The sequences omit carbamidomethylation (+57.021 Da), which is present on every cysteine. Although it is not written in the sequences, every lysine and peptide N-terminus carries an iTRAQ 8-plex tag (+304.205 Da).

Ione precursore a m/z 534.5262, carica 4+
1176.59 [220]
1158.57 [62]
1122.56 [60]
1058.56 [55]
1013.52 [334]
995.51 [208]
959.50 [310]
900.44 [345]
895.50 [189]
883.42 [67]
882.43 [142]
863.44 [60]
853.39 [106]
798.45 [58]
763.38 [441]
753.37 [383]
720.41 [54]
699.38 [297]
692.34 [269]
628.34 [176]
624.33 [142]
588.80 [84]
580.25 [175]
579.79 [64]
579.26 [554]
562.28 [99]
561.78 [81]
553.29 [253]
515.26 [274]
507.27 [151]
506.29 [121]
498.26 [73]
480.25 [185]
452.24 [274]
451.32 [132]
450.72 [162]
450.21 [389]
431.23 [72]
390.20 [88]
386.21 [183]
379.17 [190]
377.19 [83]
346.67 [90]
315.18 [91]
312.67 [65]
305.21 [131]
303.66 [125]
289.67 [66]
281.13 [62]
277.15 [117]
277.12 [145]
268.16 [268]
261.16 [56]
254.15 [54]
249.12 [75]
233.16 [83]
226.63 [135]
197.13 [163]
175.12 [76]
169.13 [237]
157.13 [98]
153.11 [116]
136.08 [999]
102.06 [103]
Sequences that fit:
* M[Oxidation]TAEFIYPVAIEAGM[Oxidation]R	secure, 99%
Modifications: oxidation on M1 and oxidation on M15 | Molecular formula: C88[13C]7H151N22[15N]O28S2 | Theoretical neutral mass: 2134.0746 Da | Error: +0.5 ppm | Cleavages seen: 13 of 15 | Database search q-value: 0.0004 | Protein's organism: Phaeodactylum tricornutum | Measured neutral mass: 2134.076 Da | Order taken from the database: P8-V9, G14-M15
Annotated peaks:
imm. Y: 136.08
y5: 579.26
y7: 763.38
y4: 450.21
b4: 753.37
b5: 900.44
b6: 1013.52
y9: 959.50
y7-64: 699.38
y5-64: 515.26
b1: 452.24
y6: 692.34
internal-PVA: 268.16
b2: 553.29
internal-PV-28: 169.13
b7: 1176.59
b6-18: 995.51
y3: 379.17
y9-64: 895.50
y9^2: 480.25
y4-64: 386.21
y6-64: 628.34
internal-PV: 197.13
internal-EF: 277.12
b5-18: 882.43
b3: 624.33
imm. E: 102.06
y10^2 isotope: 562.28
y3-64: 315.18
y6^2: 346.67
internal-EFI: 390.20
internal-FI-28: 233.16
y10^2: 561.78
y1: 175.12
internal-EF-28: 249.12
internal-YPVA: 431.23
y5-18^2: 281.13
b7-18: 1158.57
y10: 1122.56
y8-64: 798.45
internal-FI: 261.16
y10-64: 1058.56

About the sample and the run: Organism: Phaeodactylum tricornutum. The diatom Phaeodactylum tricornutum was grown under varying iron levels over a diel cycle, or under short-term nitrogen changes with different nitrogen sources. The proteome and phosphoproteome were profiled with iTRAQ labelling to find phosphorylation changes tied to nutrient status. Experimental condition: material: cells. Digestion was done with trypsin. The data come from LTQ Orbitrap Velos.